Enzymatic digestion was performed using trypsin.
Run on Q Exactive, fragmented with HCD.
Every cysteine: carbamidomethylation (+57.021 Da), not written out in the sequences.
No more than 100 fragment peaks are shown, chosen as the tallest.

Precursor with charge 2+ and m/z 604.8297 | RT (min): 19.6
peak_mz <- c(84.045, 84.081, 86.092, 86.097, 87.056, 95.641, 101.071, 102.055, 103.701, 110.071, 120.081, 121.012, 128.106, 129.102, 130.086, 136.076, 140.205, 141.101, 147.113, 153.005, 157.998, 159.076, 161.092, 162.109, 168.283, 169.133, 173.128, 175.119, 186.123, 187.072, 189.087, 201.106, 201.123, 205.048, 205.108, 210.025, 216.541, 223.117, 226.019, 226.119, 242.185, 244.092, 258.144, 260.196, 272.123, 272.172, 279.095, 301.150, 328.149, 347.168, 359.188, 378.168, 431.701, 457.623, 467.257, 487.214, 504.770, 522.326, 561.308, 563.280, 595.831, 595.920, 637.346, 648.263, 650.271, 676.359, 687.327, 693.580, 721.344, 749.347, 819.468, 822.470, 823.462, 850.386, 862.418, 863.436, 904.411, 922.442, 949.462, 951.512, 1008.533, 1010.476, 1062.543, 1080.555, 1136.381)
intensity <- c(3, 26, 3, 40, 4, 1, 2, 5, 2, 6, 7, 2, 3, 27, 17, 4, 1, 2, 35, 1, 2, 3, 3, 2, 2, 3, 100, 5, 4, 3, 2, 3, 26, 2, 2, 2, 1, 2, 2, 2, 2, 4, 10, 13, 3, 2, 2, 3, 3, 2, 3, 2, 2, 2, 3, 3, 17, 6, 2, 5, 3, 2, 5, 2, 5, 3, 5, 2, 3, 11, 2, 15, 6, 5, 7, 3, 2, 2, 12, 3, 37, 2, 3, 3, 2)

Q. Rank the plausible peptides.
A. SLGEGKDYVIK
Reliability: 99%

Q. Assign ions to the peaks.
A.
| m/z | ion |
|---|---|
| 147.113 | y1 +K |
| 260.196 | y2 +I |
| 522.326 | y4 +YV |
| 822.470 | y7 +GKD |
| 951.512 | y8 +E |
| 1008.533 | y9 +G |
| 504.770 | y9^2+ |
| 561.308 | y10^2+ +L |
| 201.123 | b2 +SL |
| 258.144 | b3 +G |
| 687.327 | b7 |
| 850.386 | b8 +Y |
| 949.462 | b9 +V |
| 1062.543 | b10 +I |
| 129.102 | y1-H2O |
| 130.086 | y1-NH3 |
| 242.185 | y2-H2O |
| 467.257 | y8-H2O^2+ |
| 173.128 | a2 |
| 159.076 | internal-GE-CO |
| 186.123 | internal-GK |
| 187.072 | internal-GE |
| 244.092 | internal-GEG |
| 279.095 | internal-DY |
| 301.150 | internal-GKD |
| 84.045 | E-H2O immonium |
| 84.081 | K-NH3 immonium |
| 86.097 | L/I immonium |
| 102.055 | E immonium |
| 136.076 | Y immonium |

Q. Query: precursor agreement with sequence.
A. The theoretical m/z is 604.8297, which gives an error of 0.0 ppm.

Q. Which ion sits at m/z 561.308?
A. m/z: 561.308 | Ion: y10^2+ | Description: the last 10 residues (LGEGKDYVIK), charge 2+

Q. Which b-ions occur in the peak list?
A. b2, b3, b7, b8, b9 and b10.